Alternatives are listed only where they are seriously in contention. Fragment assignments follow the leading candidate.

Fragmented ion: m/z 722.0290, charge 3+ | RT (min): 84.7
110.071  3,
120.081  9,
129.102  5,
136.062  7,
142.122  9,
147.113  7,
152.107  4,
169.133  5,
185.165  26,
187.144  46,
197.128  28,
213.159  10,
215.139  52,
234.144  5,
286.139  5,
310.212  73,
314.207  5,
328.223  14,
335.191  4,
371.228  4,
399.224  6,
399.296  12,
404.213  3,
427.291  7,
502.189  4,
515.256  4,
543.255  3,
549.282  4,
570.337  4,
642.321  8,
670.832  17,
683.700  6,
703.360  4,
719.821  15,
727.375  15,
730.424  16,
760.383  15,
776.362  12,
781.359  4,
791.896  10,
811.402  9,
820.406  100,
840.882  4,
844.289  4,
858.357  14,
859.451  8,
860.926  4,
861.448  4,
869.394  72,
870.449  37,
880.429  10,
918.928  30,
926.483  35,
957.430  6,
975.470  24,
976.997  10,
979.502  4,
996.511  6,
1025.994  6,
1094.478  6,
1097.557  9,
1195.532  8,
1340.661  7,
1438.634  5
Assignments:
820.41	y16-H3PO4²⁺
310.21	b3-H2O
869.39	y16²⁺
215.14	b2
187.14	a2
926.48	y18-H3PO4²⁺
918.93	y17²⁺
197.13	b2-H2O
185.17	int(LV-CO)
975.47	y18²⁺
670.83	y13-H3PO4²⁺
760.38	y8-H3PO4
719.82	y13²⁺
727.38	y14-H3PO4²⁺
858.36	y8
328.22	b3
776.36	y14²⁺
399.30	a4
213.16	int(LV)
977.00	y19-H3PO4²⁺
791.90	y15-H3PO4²⁺
1097.56	y11-H3PO4
859.45	y9-H3PO4
1195.53	y11
642.32	y12-H3PO4²⁺
1340.66	y13-H3PO4
427.29	b4
147.11	y1
996.51	y10-H3PO4
1025.99	y19²⁺
957.43	y9
1094.48	y10
399.22	int(LVGE)
234.14	y2
286.14	int(VGE)
129.10	y1-H2O
1438.63	y13
314.21	int(TLV)
840.88	y15²⁺
549.28	y11-H3PO4²⁺
371.23	int(TLVG)
335.19	y3
502.19	y4
703.36	y7-H3PO4
404.21	y4-H3PO4
110.07	imm H
Assignment: LTLVGEIGWTHVGGLES[+79.9663]TSK [0.95]
Modifications: phosphorylation on S17; Chemical formula: C93H151N24O33P; Calculated monoisotopic mass: 2163.0613 Da; Precursor error: +1.8 ppm; Explained intensity: 84%; Backbone bonds with an ion: 15 of 19; Residues whose order the peaks leave open: G8-W9, G13-E16

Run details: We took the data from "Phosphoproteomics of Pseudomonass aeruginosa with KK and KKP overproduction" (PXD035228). The biological source of the sample is Pseudomonas aeruginosa PAO1. The sample: strain: PAO1; genotype: overexpression of pfkA-pfkB-pfpC (KKP) from pHERD20T; treatment: L-arabinose induction; medium: LB with ampicillin. Peptides were generated by digestion with trypsin. MS instrument: Q Exactive HF | fragmentation: HCD.